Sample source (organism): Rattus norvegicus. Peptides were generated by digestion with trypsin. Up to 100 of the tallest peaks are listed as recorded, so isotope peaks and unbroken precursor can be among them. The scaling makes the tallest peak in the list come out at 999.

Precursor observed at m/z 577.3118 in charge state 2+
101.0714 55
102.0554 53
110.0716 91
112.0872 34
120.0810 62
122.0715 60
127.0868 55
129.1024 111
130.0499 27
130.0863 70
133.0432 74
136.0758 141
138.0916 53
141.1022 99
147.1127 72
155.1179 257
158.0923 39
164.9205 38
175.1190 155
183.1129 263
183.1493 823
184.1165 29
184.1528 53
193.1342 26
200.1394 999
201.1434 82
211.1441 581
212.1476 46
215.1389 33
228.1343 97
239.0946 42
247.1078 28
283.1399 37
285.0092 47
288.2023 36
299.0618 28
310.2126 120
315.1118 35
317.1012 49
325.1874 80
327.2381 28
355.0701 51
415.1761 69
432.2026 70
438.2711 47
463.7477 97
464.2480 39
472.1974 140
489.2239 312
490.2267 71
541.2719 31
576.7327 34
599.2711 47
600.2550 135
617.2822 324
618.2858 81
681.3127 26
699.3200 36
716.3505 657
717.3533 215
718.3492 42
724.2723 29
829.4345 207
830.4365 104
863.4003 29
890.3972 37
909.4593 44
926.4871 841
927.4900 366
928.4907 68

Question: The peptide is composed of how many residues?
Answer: 10 residues.

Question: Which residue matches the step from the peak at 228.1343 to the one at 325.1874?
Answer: A difference of 97.0531 is observed; it matches proline (P), residue mass 97.0528.

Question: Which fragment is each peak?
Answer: 175.1190 y1 +R; 432.2026 y3 +PC(+57.02); 489.2239 y4 +G; 617.2822 y5 +Q; 716.3505 y6 +V; 829.4345 y7 +I; 926.4871 y8 +P; 463.7477 y8++; 228.1343 b2 +NL; 325.1874 b3 +P; 438.2711 b4 +I; 158.0923 y1-NH3; 415.1761 y3-NH3; 472.1974 y4-NH3; 600.2550 y5-NH3; 699.3200 y6-NH3; 909.4593 y8-NH3; 200.1394 a2; 183.1493 int(LP-CO); 211.1441 int(LP); 283.1399 int(QGP); 310.2126 int(PIV); 315.1118 int(GPC(+57.02)); 101.0714 imm Q; 112.0872 imm R-NH3; 133.0432 imm C(cam); 184.1528 int(LP-CO) 13C; 201.1434 a2 13C; 212.1476 int(LP) 13C; 464.2480 y8++ 13C; 490.2267 y4 13C; 618.2858 y5 13C; 717.3533 y6 13C; 830.4365 y7 13C; 927.4900 y8 13C; 928.4907 y8 13C2

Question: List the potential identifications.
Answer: NLPIVQGPC(+57.02)R (0.99)